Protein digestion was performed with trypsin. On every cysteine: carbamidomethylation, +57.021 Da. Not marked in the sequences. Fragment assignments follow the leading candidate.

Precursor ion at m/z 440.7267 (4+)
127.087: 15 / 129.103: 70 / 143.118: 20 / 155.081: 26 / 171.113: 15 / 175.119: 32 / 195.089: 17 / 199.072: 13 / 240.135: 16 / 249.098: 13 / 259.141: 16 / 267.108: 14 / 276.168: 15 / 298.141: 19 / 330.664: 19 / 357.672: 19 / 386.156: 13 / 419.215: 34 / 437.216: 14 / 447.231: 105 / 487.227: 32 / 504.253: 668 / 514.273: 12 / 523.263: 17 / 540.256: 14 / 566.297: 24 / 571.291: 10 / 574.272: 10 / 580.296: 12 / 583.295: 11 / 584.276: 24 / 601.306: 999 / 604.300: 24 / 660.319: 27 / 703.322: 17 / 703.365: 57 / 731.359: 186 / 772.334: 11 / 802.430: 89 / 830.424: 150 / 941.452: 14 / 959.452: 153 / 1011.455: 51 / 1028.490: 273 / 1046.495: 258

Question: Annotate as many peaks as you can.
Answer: {"y6": 601.306, "y5": 504.253, "b9-H2O": 1028.490, "b9": 1046.495, "b6": 731.359, "b7": 830.424, "y4": 447.231, "a7": 802.430, "a6": 703.365, "y5-NH3": 487.227, "y1": 175.119, "b5": 660.319, "internal-PG": 155.081, "y6-NH3": 584.276, "internal-AV-CO": 143.118, "b6-NH3++": 357.672, "b5++": 330.664, "b4": 523.263, "y2-NH3": 259.141, "b2-NH3": 240.135, "internal-AV": 171.113, "internal-PG-CO": 127.087, "y2": 276.168, "b8-H2O": 941.452, "internal-EHAV": 437.216, "internal-HE": 267.108, "internal-HE-H2O": 249.098, "b10++": 580.296, "y6-H2O": 583.295, "b10-H2O++": 571.291}

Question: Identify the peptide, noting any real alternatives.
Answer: KQHEHAVESLPGGNTR, confident, 99%

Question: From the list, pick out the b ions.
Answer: b4, b5, b6, b7, b9 and b10.